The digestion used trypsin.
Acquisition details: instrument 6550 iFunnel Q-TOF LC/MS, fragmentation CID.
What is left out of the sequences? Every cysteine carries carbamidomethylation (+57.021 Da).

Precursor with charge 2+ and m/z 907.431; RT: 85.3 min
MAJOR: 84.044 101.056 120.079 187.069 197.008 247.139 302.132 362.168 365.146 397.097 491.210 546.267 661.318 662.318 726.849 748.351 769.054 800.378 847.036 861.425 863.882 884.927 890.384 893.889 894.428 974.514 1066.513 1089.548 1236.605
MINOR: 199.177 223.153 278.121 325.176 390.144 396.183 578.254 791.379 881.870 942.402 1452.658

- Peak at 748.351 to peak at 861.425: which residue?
  The gap is 113.074, which matches leucine or isoleucine (L/I), residue mass 113.084.

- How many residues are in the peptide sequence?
  It contains 15 residues.

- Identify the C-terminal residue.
  Arginine, i.e. R.

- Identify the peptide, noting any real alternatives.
  VDFESFDILSDEEIR
ID confidence: very strong
Alternatives: none found

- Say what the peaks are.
  immonium F 120.08
y6+ 748.35
y7+ 861.43
y13++ 800.38
y9+ 1089.55
b3+ 362.17
y11++ 662.32
y12++ 726.85
y8+ 974.51
y10+ 1236.61
b4+ 491.21
immonium E-H2O 84.04
y5+ 661.32
b9+ 1066.51
y12+ 1452.66
b5+ 578.25
y13-H2O++ 791.38

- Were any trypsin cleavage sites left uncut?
  Missed sites: 0.

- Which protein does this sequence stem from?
  Monothiol glutaredoxin-S17 (L484_014530, W9S710, Morus notabilis), residues 330 to 344.

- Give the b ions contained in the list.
  b3, b4, b5 and b9.